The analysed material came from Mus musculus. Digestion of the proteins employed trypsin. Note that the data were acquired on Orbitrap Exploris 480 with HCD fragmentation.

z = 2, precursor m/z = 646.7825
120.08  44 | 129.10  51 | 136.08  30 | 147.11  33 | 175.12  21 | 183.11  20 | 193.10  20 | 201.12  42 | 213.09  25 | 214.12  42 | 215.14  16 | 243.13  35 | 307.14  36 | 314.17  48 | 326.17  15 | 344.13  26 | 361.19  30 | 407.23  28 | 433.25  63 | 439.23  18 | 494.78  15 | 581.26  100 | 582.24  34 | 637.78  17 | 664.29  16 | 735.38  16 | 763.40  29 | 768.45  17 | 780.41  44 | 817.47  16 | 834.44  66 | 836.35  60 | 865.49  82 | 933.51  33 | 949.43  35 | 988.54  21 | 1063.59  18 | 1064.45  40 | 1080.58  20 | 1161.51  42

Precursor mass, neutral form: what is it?
It is 1291.550 Da, since (m/z − 1.00728) × 2 gives that value.

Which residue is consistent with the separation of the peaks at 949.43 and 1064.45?
They sit 115.02 apart, and that matches aspartate (D) (residue mass 115.03).

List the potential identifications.
#1 MPDLGDLEDC(+57.02)K 99%

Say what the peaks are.
581.26 is y10(2+); 836.35 is y7; 129.10 is y1-18; 1161.51 is y10; 1064.45 is y9; 307.14 is y2; 949.43 is y8; 147.11 is y1; 344.13 is b3; 664.29 is y5